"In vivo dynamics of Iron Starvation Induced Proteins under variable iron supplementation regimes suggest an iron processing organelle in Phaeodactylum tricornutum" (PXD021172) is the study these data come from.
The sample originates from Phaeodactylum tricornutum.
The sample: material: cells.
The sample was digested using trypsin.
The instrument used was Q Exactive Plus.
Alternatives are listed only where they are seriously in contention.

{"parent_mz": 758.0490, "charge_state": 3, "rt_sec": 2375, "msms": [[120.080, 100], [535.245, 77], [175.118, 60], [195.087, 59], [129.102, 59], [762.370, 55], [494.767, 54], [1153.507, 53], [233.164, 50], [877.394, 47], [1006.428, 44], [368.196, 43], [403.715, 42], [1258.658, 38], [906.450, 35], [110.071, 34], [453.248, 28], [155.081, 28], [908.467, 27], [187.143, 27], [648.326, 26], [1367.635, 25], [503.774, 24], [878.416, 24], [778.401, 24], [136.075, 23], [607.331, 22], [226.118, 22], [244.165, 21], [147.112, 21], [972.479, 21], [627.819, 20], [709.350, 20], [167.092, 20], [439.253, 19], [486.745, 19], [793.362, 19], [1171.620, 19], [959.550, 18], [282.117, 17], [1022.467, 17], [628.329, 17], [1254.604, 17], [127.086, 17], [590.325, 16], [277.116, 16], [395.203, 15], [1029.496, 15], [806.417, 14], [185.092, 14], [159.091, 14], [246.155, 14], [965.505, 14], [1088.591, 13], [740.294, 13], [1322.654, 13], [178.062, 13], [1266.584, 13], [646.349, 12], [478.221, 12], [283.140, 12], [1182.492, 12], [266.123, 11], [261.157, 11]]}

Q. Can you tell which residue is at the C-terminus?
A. Arginine, symbol R.

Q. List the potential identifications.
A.
1. KNQVHQAVTIFEDNLGSSER, near certain

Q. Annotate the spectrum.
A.
110.071  imm. H
120.080  imm. F
175.118  y1
226.118  b2-NH3
233.164  internal IF-CO
261.157  internal IF
266.123  internal HQ
277.116  internal FE
368.196  b6++
395.203  b7-NH3++
403.715  b7++
453.248  b8++
478.221  y4
494.767  b9-H2O++
503.774  b9++
535.245  y5
607.331  b5
648.326  y6
762.370  y7
806.417  b7
877.394  y8
1006.428  y9
1153.507  y10
1266.584  y11
1367.635  y12

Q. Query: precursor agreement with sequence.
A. That is an error of +0.4 ppm, since the calculated m/z is 758.0487.

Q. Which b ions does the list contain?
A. b5, b6, b7, b8 and b9.

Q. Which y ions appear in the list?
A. y1, y4, y5, y6, y7, y8, y9, y10, y11 and y12.

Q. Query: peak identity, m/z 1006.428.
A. Ion y9 is the peak at m/z 1006.428: the last 9 residues (EDNLGSSER), charge 1+.